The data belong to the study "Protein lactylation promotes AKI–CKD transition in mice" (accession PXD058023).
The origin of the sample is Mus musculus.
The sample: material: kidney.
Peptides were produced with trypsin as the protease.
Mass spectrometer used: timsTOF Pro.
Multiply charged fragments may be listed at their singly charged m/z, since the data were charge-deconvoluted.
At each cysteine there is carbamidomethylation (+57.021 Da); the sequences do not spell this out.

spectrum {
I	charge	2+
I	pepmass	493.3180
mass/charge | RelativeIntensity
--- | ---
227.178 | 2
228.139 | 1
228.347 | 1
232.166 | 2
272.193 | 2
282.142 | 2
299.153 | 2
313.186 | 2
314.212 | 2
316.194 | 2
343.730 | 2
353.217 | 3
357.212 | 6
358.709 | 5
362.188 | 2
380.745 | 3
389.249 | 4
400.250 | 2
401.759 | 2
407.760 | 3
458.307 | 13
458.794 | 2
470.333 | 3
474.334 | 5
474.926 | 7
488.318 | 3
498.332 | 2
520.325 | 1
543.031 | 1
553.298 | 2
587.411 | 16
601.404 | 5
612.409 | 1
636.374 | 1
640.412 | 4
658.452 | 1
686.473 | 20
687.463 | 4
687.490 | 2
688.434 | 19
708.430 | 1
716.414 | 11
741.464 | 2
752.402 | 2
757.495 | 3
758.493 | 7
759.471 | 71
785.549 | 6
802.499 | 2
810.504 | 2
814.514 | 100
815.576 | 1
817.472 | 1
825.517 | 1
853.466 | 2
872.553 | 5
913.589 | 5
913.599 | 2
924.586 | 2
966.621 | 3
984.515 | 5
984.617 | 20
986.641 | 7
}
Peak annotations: 389.249 (y2 +K(hib)R), 488.318 (y3 +V), 601.404 (y4 +L), 688.434 (y5 +S), 759.471 (y6 +A), 872.553 (y7 +L), 227.178 (b2 +LL), 498.332 (b5 +ASL), 741.464 (y6-H2O), 470.333 (a5)
Best candidate: LLASLVK(hib)R - 90%
Calculated mass: 984.6332 Da
Explained intensity: 28%
From protein: Transcription intermediary factor 1-beta (Trim28, Q62318)
Protein's organism: Mus musculus
Order not shown by the fragments: K7-R8